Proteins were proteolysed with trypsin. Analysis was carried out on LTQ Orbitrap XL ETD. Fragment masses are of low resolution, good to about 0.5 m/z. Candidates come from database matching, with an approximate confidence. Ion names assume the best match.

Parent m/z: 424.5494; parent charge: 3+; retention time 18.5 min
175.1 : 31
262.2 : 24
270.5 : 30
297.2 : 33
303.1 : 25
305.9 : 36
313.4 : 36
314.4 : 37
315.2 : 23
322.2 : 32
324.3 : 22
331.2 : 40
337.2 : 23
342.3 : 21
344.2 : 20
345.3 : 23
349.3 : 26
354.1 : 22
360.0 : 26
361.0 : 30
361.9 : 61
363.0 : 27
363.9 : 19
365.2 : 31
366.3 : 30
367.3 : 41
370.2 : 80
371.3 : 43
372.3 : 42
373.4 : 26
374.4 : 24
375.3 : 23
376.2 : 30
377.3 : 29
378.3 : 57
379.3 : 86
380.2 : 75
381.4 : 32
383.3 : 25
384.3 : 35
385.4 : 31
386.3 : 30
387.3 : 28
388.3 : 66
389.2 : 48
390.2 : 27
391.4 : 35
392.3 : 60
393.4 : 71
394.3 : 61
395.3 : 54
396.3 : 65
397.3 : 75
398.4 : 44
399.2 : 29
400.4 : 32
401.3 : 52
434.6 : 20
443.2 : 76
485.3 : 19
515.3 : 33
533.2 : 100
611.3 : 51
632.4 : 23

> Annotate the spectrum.
y1 = 175.1; y2 = 303.1; y4 = 533.2; y5 2+ = 331.2; b4 = 443.2; b5 2+ = 270.5; b6 = 611.3; b7 2+ = 370.2; b8 2+ = 434.6; b9 2+ = 485.3; b3-H2O = 354.1; a3 = 344.2

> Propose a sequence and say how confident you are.
KDQAPAQETQR - confident, 99%

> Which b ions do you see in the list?
b4, b5, b6, b7, b8 and b9.